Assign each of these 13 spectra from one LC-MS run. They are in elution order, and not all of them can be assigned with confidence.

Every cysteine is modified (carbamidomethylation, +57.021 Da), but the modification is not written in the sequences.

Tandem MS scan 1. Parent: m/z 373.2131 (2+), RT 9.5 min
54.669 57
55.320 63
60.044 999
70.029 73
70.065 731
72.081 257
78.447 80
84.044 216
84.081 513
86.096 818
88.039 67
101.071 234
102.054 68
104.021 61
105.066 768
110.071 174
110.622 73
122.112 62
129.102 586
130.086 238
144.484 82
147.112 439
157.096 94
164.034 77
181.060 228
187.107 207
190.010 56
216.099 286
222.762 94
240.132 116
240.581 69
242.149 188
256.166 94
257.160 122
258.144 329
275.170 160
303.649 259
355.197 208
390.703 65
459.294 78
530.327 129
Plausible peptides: {"SQAALQK": "low"}
Peak identities:
ion	m/z
a1	60.044
imm(Q-NH3)	84.044
imm(K-NH3)	84.081
imm(L/I)	86.096
imm(Q)	101.071
y1-H2O	129.102
y1-NH3	130.086
y1	147.112
b2	216.099
internal-AAL	256.166
y2-H2O	257.160
y2-NH3	258.144
y2	275.170
y4	459.294
y5	530.327

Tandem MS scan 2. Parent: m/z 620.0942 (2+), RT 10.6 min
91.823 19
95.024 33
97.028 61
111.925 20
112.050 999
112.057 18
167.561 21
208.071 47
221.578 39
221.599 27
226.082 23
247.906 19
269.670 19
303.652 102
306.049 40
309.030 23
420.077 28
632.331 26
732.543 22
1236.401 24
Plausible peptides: unassigned

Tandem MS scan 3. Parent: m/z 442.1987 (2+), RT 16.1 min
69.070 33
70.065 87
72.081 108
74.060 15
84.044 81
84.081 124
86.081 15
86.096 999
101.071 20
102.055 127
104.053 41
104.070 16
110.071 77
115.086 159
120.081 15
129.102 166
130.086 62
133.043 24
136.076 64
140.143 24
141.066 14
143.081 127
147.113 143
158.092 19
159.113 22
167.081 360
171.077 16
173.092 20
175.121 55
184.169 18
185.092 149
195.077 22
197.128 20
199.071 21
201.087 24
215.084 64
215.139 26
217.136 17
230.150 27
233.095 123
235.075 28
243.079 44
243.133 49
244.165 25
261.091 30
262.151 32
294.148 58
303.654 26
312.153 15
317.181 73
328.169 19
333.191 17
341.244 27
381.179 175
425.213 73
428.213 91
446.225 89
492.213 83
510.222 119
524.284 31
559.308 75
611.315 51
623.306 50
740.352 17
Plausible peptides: {"EMIESM[+15.9949]K": "fairly high"}
Mods: oxidation on M6; Elemental formula: C35H62N8O14S2; Theoretical neutral mass: 882.3827 Da; Matched intensity: 58%; Cleavages seen: 5 of 6; Taxon: Homo sapiens
Peak identities:
ion	m/z
imm(E-H2O)	84.044
imm(K-NH3)	84.081
imm(L/I)	86.096
a1	102.055
imm(M)	104.053
y1-H2O	129.102
y1-NH3	130.086
y1	147.113
internal-IE-CO	215.139
y2-CH4SO	230.150
a2	233.095
internal-SM[+15.9949]	235.075
b2-H2O	243.079
internal-IE	243.133
b2	261.091
y2	294.148
y5 2+	312.153
y3-CH4SO	317.181
y3	381.179
y4-CH4SO	446.225
y4-H2O	492.213
y4	510.222
y5-CH4SO	559.308
y5	623.306

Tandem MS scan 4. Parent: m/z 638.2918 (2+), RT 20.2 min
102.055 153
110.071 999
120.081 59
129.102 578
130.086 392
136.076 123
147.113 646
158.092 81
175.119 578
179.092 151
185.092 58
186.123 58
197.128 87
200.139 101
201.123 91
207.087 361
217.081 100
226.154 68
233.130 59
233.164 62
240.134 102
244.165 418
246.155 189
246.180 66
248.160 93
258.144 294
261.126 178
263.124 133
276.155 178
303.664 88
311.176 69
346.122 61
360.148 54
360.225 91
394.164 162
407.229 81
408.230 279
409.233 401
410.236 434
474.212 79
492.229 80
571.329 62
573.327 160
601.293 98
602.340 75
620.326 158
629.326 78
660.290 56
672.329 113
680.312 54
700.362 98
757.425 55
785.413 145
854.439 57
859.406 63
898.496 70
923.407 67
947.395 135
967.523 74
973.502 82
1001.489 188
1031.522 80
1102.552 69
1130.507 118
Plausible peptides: unassigned
Several fragments fit a peptide of similar m/z: IDRTDAISEEK (2+), giving y1 147.113, y2 276.155, y4 492.229, b5 601.293, b6 672.329, b7 785.413, b9 1001.489

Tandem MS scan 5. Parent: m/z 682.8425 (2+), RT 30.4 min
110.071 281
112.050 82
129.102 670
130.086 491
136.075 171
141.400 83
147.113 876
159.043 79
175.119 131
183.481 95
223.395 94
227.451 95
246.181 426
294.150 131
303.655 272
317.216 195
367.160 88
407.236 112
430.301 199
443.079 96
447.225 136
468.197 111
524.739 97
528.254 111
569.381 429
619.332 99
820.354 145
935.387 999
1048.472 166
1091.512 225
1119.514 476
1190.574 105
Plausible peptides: {"NRQEYEDIAVK": "fairly high"}
Mods: none; Elemental formula: C58H93N17O21; Theoretical neutral mass: 1363.6732 Da; Matched intensity: 69%; Cleavages seen: 6 of 10; Taxon: Homo sapiens
Peak identities:
ion	m/z
y1-H2O	129.102
y1-NH3	130.086
imm(Y)	136.075
y1	147.113
y2	246.181
y3	317.216
y4	430.301
b7 2+	468.197
b8 2+	524.739
b4	528.254
b6	820.354
b7	935.387
b8	1048.472
a9	1091.512
b9	1119.514

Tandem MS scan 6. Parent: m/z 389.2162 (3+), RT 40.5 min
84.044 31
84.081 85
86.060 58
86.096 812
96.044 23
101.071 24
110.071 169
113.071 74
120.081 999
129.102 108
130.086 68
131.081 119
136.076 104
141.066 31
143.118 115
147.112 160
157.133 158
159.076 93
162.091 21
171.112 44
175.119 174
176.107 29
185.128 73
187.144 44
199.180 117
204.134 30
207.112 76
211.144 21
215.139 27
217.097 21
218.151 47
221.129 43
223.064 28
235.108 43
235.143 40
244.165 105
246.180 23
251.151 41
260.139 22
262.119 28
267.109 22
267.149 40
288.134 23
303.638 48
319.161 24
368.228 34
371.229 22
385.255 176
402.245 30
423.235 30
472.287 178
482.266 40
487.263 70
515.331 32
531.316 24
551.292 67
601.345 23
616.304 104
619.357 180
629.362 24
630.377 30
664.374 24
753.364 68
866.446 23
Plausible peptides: {"TFRNLSKDGK": "low"}
Peak identities:
ion	m/z
imm(K-NH3)	84.081
imm(L/I)	86.096
imm(F)	120.081
y1-H2O	129.102
y1-NH3	130.086
y1	147.112
y2	204.134
a2	221.129
b4 2+	260.139
y3	319.161
y6-H2O	629.362

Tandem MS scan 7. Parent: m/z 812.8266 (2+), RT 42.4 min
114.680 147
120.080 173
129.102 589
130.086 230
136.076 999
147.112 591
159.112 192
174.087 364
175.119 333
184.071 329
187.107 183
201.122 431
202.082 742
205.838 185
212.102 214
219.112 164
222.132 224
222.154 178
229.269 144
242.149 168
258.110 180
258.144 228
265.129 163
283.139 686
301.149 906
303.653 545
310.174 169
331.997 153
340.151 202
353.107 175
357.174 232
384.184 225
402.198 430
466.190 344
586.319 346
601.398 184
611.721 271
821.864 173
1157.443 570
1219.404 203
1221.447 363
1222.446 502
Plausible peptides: none found

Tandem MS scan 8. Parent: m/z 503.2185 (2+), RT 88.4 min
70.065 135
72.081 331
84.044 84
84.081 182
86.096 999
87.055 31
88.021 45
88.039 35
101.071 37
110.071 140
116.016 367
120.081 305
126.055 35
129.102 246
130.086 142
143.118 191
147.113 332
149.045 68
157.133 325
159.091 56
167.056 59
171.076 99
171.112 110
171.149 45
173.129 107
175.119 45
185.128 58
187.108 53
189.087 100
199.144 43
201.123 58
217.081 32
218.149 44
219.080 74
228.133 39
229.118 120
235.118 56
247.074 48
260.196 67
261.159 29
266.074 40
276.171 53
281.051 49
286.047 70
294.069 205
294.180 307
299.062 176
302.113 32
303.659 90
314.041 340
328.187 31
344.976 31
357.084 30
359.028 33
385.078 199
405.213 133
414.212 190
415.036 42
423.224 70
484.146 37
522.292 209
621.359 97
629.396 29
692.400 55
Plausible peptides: unidentified

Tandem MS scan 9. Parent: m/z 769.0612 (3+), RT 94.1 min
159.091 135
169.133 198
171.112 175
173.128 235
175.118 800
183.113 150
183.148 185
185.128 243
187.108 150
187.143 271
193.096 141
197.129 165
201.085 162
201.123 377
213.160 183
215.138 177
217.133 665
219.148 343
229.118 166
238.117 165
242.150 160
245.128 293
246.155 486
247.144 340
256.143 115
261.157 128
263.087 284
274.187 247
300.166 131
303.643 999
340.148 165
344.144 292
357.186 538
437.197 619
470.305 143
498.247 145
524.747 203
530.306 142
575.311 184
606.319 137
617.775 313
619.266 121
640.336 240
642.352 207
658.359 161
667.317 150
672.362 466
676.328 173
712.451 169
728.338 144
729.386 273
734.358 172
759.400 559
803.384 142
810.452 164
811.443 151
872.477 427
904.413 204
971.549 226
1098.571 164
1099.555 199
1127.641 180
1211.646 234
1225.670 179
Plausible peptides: none found

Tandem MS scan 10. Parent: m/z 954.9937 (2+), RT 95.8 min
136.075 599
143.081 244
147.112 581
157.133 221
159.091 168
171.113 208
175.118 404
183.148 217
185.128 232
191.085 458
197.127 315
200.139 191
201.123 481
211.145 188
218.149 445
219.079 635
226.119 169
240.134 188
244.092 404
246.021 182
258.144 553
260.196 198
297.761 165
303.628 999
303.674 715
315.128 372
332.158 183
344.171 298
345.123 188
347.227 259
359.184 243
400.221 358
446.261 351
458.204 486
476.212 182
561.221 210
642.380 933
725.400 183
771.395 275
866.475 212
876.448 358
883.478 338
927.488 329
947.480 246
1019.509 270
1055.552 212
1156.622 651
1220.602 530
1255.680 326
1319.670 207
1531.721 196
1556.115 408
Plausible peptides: no confident match

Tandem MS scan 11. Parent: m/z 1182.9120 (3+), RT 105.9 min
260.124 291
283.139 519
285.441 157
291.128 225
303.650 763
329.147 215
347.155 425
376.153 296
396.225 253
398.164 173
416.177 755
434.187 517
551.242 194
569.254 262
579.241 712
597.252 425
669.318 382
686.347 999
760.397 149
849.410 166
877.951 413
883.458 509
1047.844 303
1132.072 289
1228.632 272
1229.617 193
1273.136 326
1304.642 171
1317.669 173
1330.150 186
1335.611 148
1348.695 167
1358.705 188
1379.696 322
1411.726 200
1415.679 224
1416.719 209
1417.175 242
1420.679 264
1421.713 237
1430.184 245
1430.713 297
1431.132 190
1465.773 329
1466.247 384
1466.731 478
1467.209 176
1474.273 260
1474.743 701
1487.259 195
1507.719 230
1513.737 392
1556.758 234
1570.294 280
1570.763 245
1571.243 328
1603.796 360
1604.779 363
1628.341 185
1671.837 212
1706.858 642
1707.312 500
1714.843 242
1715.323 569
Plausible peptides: not identified

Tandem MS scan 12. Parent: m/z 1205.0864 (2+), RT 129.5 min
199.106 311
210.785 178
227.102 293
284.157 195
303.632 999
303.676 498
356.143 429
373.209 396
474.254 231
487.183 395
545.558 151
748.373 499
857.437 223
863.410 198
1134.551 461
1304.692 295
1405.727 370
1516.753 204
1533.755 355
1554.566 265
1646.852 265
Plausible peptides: {"IYPEEMIQTGISAIDGMNSIAR": "fairly high"}
Mods: none; Elemental formula: C103H169N27O35S2; Theoretical neutral mass: 2408.1716 Da; Matched intensity: 44%; Cleavages seen: 6 of 21; Taxon: Homo sapiens
Peak identities:
ion	m/z
internal-PEE	356.143
internal-PEEM	487.183
y7	748.373
y8	863.410
y11	1134.551
y14	1405.727
y15-NH3	1516.753
y15	1533.755
y16	1646.852

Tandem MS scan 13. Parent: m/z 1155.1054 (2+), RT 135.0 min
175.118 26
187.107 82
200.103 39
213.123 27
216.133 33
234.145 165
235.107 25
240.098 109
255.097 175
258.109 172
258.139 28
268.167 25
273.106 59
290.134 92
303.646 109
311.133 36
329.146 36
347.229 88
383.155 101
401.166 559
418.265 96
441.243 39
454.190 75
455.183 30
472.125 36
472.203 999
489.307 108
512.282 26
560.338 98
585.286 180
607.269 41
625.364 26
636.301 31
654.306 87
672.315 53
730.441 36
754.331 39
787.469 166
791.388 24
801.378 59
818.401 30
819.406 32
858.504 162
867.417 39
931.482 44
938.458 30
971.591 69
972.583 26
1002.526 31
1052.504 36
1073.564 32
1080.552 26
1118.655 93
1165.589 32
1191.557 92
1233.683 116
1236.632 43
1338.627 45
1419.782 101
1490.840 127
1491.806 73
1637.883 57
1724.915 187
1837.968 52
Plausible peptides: no confident match

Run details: Organisms in this study: Caenorhabditis elegans and Homo sapiens. Protease used: trypsin. Acquired on Q Exactive HF with HCD.